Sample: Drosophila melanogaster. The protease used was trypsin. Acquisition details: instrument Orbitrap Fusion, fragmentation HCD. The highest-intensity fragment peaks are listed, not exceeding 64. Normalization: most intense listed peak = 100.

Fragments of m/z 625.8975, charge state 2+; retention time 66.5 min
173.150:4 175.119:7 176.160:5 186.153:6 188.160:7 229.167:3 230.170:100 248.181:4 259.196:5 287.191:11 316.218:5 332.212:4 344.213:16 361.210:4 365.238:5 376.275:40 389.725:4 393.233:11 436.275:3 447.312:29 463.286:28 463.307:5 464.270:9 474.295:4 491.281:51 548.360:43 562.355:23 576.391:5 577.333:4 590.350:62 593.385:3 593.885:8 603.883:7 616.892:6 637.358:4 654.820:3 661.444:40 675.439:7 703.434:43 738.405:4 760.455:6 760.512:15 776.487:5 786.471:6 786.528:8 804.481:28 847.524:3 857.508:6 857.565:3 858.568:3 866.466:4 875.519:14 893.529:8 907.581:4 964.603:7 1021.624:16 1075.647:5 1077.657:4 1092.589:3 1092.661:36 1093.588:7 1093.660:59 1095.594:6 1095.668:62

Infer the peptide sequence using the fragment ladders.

Neutral precursor mass: 1249.780 Da, from m/z 625.8975 at charge 2+.

Take water plus a proton (19.018) as the start and read the y series from the C-terminus:
y1 376.275: +357.257 = K(+229.16)
y2 447.312: +71.037 = A
y3 548.360: +101.048 = T
y4 661.444: +113.084 = L/I
y5 760.512: +99.068 = V
y6 907.581: +147.069 = F
y7 964.603: +57.022 = G
Step from the last y ion to MH+: 286.18 = G with the terminal +229.16

The b ladder begins at 1.007 (a proton) and is read from the N-terminus:
b1 287.191: +286.184 = G with the terminal +229.16
b2 344.213: +57.022 = G
b3 491.281: +147.068 = F
b4 590.350: +99.069 = V
b5 703.434: +113.084 = L/I
b6 804.481: +101.047 = T
b7 875.519: +71.038 = A
Remaining mass between the last b ion and MH+ - H2O: 357.26 = K(+229.16)

Match = (+229.16)-GGFVLTAK(+229.16), mass (calc.) = 1249.780 Da. Note that the steps do not separate L from I.

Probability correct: 0.99
Ion assignments:
ion	m/z
tag ion	230.17
b4	590.35
b3	491.28
y3	548.36
b5	703.43
y1	376.28
y4	661.44
y2	447.31
b6	804.48
a3	463.29
a4	562.36
b2	344.21
y5	760.51
b7	875.52
b1	287.19
a5	675.44
y7	964.60
b7-18	857.51
b6-18	786.47
p-18^2+	616.89
a2	316.22
a1	259.20
a6	776.49
y6	907.58
y7-17^2+	474.30
a7	847.52